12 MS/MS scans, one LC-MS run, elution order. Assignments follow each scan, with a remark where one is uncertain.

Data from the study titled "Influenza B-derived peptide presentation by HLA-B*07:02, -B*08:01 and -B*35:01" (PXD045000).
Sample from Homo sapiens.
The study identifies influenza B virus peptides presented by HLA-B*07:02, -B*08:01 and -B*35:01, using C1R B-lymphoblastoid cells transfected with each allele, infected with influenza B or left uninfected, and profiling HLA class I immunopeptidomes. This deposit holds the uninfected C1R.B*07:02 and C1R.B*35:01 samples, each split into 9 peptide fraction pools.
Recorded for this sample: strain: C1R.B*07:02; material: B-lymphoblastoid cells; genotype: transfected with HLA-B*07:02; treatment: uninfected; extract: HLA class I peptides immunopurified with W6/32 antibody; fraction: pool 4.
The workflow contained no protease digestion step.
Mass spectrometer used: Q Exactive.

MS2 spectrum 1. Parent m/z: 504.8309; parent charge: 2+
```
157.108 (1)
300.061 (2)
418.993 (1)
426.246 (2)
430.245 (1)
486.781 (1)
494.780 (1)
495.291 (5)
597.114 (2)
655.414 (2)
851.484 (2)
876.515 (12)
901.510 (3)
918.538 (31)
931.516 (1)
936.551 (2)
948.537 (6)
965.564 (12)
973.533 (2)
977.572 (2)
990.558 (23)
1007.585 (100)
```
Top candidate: unidentified

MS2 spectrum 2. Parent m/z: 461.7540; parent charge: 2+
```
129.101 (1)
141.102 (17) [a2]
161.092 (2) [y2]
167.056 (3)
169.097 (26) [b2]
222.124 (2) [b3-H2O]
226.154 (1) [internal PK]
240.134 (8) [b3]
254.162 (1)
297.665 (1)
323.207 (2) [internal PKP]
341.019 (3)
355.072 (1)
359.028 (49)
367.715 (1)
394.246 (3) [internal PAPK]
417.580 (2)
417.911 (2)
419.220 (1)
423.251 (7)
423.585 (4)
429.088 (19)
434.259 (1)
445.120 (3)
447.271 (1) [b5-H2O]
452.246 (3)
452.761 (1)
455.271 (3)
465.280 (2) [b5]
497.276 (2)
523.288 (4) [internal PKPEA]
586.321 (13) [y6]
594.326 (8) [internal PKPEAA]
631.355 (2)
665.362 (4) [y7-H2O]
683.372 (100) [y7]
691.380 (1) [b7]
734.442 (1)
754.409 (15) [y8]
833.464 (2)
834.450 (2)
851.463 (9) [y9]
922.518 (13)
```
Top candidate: APAPKPEAAA (confident)
Mods: none
Formula: C41H67N11O13
Cleavages seen: 7 of 9

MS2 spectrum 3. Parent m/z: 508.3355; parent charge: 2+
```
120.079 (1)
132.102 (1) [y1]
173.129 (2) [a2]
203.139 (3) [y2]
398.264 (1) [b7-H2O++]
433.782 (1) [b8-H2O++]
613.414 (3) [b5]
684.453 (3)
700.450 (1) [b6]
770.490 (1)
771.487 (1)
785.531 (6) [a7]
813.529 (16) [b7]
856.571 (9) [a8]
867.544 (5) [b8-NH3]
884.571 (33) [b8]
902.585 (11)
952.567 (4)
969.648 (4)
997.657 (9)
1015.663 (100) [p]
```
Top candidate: SLRKKSLAL (fairly confident)
Mods: none
Formula: C45H86N14O12
Cleavages seen: 4 of 8

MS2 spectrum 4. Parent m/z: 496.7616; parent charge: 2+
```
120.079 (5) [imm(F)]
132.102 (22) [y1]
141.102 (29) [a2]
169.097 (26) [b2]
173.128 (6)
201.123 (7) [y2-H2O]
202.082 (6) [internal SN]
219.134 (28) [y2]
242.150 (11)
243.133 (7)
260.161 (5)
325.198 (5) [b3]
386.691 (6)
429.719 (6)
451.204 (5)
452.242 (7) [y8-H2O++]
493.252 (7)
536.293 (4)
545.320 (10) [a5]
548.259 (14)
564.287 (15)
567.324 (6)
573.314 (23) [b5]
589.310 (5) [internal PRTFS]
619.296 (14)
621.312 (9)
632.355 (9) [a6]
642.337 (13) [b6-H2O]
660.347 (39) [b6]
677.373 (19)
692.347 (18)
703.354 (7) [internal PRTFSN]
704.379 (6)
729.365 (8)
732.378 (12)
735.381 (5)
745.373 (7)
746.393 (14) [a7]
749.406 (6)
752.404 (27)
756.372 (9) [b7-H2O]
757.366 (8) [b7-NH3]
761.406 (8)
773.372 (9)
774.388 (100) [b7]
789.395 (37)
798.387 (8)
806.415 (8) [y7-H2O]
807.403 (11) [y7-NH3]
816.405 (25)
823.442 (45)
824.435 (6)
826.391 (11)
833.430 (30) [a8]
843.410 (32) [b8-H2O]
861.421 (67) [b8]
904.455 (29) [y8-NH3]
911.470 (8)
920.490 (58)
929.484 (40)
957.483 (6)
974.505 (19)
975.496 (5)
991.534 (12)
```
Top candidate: APRTFSNSL (fairly confident)
Mods: none
Formula: C43H69N13O14
Cleavages seen: 6 of 8

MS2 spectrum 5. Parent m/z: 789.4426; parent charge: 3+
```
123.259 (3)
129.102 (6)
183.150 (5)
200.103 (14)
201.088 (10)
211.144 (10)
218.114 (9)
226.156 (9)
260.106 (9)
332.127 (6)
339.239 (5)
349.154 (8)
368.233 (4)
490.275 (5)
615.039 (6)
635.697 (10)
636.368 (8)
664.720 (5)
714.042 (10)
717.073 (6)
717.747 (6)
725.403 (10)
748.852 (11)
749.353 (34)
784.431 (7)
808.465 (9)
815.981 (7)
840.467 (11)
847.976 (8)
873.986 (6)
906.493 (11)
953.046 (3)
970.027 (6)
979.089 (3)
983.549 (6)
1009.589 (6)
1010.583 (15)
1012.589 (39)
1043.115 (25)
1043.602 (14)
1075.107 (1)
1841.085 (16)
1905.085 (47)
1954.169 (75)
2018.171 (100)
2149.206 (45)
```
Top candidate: no peptide assigned

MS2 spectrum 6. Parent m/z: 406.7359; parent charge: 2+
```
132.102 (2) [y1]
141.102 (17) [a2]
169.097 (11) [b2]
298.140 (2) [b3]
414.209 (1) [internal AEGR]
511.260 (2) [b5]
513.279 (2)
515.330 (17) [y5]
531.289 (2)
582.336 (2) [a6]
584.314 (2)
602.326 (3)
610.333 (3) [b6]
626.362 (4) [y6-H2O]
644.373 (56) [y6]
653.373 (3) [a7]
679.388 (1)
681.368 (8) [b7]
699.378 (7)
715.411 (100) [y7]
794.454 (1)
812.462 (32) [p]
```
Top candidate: PAEGRVAL (fairly confident)
Mods: none
Formula: C35H61N11O11
Cleavages seen: 6 of 7

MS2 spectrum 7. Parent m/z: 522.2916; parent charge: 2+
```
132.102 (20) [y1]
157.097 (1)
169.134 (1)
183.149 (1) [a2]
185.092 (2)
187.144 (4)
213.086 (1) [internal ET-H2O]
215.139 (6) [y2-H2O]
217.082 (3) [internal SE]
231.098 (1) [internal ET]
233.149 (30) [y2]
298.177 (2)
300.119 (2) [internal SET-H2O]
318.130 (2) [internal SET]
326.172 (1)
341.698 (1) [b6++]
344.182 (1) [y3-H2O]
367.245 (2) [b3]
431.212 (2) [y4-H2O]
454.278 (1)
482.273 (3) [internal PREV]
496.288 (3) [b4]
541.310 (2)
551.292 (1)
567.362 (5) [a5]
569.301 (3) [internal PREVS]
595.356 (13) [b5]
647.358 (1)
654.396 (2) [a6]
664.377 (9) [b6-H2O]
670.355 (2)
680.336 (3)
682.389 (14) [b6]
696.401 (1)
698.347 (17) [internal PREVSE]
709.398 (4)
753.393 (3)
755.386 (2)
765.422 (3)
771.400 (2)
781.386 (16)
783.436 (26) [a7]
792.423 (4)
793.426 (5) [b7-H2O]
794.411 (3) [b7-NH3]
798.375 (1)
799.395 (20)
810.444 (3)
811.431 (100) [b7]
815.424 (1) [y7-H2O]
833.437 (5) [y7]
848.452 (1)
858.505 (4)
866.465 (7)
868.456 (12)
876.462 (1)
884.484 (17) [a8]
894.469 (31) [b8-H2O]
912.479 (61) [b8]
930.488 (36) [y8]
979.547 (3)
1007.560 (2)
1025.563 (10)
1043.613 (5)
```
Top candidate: IPREVSETL (confident)
Mods: none
Formula: C45H78N12O16
Cleavages seen: 8 of 8

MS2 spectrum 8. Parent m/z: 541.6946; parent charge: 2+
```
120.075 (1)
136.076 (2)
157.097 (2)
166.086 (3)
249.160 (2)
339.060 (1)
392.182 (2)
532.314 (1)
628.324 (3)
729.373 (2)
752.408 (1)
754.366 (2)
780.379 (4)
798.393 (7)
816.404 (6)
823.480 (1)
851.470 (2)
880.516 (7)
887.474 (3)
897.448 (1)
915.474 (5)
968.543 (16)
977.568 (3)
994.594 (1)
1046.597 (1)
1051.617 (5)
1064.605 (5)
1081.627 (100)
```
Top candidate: unidentified

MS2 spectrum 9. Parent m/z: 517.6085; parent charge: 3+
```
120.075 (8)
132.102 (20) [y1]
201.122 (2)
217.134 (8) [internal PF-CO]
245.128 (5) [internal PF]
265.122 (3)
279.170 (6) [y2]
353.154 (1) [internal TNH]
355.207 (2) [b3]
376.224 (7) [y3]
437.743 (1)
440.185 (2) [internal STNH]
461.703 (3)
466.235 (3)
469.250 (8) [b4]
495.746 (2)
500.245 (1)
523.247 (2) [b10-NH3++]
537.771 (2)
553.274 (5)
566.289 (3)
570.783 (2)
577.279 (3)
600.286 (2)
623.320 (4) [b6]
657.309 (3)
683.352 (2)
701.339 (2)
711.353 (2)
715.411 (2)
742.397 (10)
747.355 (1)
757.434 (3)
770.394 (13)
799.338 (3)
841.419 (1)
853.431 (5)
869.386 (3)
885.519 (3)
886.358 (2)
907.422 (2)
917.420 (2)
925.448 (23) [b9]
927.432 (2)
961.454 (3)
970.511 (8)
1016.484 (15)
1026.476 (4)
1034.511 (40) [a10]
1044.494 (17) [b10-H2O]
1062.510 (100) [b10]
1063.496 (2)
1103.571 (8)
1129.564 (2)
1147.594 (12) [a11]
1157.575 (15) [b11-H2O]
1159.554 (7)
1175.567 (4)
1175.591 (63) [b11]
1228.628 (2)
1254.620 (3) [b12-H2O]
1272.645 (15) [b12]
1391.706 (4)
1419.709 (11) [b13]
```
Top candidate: TPRNPGSTNHIPFL (fairly confident)
Mods: none
Formula: C69H107N21O20
Cleavages seen: 8 of 13

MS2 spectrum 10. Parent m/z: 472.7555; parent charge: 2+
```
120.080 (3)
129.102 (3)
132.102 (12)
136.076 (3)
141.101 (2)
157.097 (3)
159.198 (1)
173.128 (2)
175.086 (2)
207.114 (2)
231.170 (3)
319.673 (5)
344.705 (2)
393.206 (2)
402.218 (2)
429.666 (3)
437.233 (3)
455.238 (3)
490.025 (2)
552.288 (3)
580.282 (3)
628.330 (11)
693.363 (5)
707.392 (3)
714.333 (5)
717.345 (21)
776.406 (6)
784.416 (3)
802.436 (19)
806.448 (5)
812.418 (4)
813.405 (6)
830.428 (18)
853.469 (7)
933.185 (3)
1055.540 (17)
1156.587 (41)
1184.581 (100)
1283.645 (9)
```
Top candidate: unidentified

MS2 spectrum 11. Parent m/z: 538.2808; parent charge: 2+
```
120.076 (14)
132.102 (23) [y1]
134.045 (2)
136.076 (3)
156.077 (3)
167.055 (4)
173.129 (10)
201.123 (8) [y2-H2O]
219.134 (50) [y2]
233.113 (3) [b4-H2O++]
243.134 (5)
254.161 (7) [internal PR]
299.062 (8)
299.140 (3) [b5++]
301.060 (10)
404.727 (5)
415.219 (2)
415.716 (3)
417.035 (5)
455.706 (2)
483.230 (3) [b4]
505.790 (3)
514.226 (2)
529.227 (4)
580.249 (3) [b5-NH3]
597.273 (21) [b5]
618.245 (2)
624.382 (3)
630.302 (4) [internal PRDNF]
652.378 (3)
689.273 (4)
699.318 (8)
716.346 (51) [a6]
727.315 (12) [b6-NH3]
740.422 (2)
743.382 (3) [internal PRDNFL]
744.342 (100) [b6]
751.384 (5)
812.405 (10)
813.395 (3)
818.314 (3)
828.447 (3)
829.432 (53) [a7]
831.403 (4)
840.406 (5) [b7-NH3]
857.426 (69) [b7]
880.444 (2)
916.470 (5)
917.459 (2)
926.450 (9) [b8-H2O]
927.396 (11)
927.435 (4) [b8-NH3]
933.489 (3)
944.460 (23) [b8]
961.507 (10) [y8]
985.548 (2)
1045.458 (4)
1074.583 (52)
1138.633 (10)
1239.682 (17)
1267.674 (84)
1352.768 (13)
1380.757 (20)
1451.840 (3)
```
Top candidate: NPRDNFLSL (fairly confident)
Mods: none
Formula: C47H74N14O15
Cleavages seen: 6 of 8

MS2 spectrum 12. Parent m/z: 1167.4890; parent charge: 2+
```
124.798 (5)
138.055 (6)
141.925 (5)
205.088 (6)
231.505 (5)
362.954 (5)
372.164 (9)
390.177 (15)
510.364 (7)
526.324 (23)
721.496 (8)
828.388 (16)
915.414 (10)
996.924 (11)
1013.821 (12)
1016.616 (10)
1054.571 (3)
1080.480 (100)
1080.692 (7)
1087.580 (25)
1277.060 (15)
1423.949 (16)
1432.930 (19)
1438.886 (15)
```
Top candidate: unidentified